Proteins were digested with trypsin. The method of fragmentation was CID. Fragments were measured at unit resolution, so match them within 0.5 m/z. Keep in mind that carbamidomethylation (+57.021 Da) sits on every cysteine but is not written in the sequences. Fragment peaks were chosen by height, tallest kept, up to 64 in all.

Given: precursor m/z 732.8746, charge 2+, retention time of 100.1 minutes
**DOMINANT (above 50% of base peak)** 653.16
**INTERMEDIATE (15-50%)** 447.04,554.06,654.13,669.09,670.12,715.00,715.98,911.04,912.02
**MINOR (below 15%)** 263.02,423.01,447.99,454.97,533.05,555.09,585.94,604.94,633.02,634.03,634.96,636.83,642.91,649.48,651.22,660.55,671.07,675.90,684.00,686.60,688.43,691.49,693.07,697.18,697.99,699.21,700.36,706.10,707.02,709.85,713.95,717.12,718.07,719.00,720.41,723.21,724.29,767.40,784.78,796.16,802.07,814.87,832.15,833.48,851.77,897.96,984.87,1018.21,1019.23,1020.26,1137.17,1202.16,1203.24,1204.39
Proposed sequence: EVVLLDYWPSPF
How sure: 0.95
Alternative assignments: none
Modifications: none
Mass error: +0.7 ppm
Explained intensity: 29%
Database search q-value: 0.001
Termini: one end was not made by the enzyme
Labelled peaks: y2 = 263.02 | y4 = 447.04 | y5 = 633.02 | y6 = 796.16 | y7 = 911.04 | b5 = 554.06 | b6 = 669.09 | b7 = 832.15 | b8 = 1018.21 | b4-H2O = 423.01 | b6-H2O = 651.22 | y4 isotope = 447.99 | b5 isotope = 555.09 | y7 isotope = 912.02 | b8 isotope = 1019.23